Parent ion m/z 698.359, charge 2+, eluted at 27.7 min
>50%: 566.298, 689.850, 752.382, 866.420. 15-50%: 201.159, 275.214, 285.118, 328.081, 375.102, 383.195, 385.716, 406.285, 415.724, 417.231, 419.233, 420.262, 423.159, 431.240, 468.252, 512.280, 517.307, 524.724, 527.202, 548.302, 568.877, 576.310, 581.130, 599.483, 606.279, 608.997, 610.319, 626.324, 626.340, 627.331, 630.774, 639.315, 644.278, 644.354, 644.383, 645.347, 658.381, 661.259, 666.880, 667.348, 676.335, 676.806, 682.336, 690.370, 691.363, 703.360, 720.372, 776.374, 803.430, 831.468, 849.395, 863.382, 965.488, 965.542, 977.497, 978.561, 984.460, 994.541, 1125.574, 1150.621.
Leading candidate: (cam)-STGKVNWFNASK
Conf.: fair, 70%
Matched peaks: y4 419.233, y5 566.298, y6 752.382, y7 866.420, y8 965.488, y10 1150.621, y11^2 626.324, b6 644.354, b7^2 415.724, b8 977.497, y7-NH3 849.395, b3-H2O 285.118, b5-H2O 512.280, precursor-NH3^2 689.850

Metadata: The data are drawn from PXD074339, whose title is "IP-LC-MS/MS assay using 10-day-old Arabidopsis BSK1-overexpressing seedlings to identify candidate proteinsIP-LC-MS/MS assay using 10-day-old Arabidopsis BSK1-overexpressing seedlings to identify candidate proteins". The sample was taken from Arabidopsis thaliana. Recorded for this sample: material: seedlings; time: 10 days; extract: anti-GFP immunoprecipitation. The protease here was trypsin. The fragmentation method was CID, and the measurements were made on timsTOF Pro.